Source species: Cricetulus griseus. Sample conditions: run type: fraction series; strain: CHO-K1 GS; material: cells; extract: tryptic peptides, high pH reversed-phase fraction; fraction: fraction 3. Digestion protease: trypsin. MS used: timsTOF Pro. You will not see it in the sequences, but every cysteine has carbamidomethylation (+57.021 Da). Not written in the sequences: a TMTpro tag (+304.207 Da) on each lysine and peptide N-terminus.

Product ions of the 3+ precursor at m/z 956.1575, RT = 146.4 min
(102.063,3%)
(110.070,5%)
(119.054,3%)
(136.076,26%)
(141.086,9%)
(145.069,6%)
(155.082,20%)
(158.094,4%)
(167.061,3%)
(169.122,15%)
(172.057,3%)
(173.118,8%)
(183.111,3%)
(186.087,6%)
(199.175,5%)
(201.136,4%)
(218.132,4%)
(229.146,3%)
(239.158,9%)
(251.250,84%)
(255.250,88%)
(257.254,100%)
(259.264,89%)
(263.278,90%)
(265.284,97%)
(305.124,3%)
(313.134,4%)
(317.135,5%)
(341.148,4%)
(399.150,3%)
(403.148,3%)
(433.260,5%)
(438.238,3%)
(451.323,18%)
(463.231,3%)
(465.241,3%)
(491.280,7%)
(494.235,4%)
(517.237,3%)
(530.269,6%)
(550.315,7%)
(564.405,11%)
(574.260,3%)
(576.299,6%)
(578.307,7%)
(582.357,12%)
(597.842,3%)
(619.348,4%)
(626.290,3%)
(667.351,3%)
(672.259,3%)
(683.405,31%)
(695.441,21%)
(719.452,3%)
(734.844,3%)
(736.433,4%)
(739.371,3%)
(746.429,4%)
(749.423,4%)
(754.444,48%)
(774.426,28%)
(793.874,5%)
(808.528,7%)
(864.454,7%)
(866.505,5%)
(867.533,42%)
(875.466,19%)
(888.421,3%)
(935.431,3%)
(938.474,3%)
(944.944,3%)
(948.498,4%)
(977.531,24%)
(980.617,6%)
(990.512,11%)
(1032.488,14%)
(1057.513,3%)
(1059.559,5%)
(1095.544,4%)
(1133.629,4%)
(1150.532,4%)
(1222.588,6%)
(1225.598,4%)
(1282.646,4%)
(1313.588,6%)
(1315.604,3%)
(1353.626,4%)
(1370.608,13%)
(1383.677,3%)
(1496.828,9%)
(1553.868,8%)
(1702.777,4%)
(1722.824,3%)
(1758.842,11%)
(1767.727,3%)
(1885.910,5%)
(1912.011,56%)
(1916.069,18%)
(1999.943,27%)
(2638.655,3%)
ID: GESPVTDCYGPFSGQLIATMK
Estimated probability: 0.99
Modified residues: only the fixed ones; Chemical formula: C114[13C]14H202N26[15N]4O39S2; Bonds covered: 14 of 20
Marked peaks:
ion	m/z
y1	451.323
y2	582.357
y3	683.405
y4	754.444
y5	867.533
y6	980.617
y11	1496.828
y12	1553.868
b2	491.280
b3	578.307
b5	774.426
b6	875.466
b7	990.512
b8	1150.532
b9	1313.588
b10	1370.608
b16	1999.943
y4-H2O	736.433
a3	550.315
a5	746.429
int. PFSGQ	517.237
immonium Y	136.076